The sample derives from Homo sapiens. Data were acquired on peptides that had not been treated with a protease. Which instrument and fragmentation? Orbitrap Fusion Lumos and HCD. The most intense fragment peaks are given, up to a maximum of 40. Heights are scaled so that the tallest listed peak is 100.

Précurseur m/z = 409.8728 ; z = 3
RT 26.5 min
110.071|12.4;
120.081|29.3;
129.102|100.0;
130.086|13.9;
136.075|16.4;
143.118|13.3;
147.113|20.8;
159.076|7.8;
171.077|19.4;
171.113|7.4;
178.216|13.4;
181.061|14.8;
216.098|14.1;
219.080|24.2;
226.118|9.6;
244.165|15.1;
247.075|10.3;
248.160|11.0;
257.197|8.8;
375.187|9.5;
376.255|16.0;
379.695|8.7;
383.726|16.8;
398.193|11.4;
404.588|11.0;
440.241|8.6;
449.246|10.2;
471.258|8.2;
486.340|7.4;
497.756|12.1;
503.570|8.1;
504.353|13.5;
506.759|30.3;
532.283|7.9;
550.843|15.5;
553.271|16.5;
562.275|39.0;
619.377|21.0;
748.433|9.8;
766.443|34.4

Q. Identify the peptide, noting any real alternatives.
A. SQDMFDKKTK (0.99)

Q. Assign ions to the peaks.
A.
120.081  imm F
129.102  y1-18
130.086  y1-17
147.113  y1
216.098  b2
219.080  internal DM-28
244.165  y4-17(2+)
247.075  internal DM
248.160  y2
257.197  internal KK
376.255  y3
383.726  y6(2+)
440.241  y7-18(2+)
449.246  y7(2+)
486.340  y4-18
497.756  y8-18(2+)
504.353  y4
506.759  y8(2+)
562.275  y9-17(2+)
619.377  y5
748.433  y6-18
766.443  y6

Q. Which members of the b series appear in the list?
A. b2.

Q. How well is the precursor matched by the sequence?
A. The theoretical value, m/z 409.8728, yields a relative error of 0.0 ppm.

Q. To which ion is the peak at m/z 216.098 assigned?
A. The signal at m/z 216.098 corresponds to b2, namely the first 2 residues (SQ), charge 1+.